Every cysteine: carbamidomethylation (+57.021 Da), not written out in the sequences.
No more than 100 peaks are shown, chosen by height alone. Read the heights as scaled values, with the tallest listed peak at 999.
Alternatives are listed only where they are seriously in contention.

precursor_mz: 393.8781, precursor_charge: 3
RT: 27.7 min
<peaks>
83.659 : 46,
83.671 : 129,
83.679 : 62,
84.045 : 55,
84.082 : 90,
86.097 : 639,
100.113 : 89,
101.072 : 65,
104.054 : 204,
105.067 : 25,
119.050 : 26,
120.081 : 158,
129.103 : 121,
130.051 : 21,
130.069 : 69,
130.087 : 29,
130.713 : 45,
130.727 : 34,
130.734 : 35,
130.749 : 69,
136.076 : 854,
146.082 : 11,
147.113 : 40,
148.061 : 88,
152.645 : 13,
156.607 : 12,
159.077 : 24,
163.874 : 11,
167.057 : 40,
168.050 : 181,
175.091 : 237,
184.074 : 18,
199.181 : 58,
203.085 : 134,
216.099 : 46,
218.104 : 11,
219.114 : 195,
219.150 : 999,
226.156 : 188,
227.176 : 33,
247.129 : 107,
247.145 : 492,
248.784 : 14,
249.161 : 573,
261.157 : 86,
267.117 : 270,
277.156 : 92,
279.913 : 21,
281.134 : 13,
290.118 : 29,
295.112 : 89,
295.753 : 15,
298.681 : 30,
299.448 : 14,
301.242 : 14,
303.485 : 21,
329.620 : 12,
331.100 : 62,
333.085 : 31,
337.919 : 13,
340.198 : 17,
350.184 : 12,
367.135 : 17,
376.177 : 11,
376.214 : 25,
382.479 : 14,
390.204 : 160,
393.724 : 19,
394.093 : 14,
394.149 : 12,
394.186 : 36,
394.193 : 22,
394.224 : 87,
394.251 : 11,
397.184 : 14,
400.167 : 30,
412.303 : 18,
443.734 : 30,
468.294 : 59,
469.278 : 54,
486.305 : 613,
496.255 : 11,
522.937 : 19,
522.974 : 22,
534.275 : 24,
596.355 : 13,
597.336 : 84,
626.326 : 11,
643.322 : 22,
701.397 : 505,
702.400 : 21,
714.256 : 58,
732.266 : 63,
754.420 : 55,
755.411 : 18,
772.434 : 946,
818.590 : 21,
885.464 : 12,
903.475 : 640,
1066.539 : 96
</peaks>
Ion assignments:
ion	m/z
y1	147.113
y2	261.157
y4	486.305
y6	701.397
y7	772.434
y8	903.475
y9	1066.539
b2	277.156
y1-H2O	129.103
y1-NH3	130.087
y4-H2O	468.294
y4-NH3	469.278
y5-NH3	597.336
y7-H2O	754.420
y7-NH3	755.411
y8-H2O	885.464
a2	249.161
int. AS	159.077
int. MA-CO	175.091
int. MA	203.085
int. SQ	216.099
int. PK	226.156
int. YM-CO	267.117
int. MAS	290.118
int. YM	295.112
int. PKN	340.198
imm. Q-NH3	84.045
imm. K-NH3	84.082
imm. L/I	86.097
imm. Q	101.072
imm. M	104.054
imm. Y	136.076
y6 isotope	702.400
Interpretation: LYMASQPKNK
Certainty: 99%
Modified residues: none
Calculated mass: 1178.6118 Da
Mass error: +0.6 ppm
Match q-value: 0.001
From protein: Cytochrome c oxidase subunit 7A2-like, mitochondrial (COX7A2L, O14548)
Protein positions: 105-114
Order not fixed by the main ion series: S5-Q6, P7-K8

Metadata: The biological source of the sample is Homo sapiens. Conditions of this sample: strain: Fibro-iPSC; material: cells; treatment: untreated; extract: MHC class I immunoprecipitation (W6/32). These peptides were analyzed without prior protease digestion. The instrument in this experiment was Q Exactive HF.